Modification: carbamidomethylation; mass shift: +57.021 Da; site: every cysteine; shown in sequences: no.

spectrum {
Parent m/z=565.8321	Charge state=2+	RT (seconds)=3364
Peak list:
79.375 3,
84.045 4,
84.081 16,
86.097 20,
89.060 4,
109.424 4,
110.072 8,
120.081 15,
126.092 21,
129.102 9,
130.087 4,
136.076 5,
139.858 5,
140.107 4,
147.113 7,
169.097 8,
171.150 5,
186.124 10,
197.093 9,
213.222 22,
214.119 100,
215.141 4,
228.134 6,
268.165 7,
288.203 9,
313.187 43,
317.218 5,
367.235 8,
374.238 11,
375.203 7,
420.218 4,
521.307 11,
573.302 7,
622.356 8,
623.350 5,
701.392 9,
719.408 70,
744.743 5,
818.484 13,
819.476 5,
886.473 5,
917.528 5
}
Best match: VNVVPTFGK[Acetyl]K, 0.99
Molecular formula: C53H87N13O14
Organism: Mus musculus
Precursor neutral mass: 1129.650 Da
Peptide ends: one end was not made by the enzyme
Order not fixed by the main ion series: V1-N2
Peak annotations: imm K-NH3 = 84.081; imm F = 120.081; imm K(ac)-NH3 = 126.092; y1-H2O = 129.102; y1-NH3 = 130.087; y1 = 147.113; a2 = 186.124; b2-NH3 = 197.093; b2 = 214.119; int GK[Acetyl] = 228.134; b3 = 313.187; y2 = 317.218; y3 = 374.238; int FGK[Acetyl] = 375.203; y4 = 521.307; int PTFGK[Acetyl] = 573.302; y5 = 622.356; y6-H2O = 701.392; y6 = 719.408; y7 = 818.484

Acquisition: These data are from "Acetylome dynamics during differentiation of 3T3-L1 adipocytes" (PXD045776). The sample material stems from Mus musculus. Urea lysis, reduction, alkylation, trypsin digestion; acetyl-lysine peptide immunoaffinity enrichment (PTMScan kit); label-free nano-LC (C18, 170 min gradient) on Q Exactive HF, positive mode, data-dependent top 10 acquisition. Digestion protease: trypsin. Run on Q Exactive HF.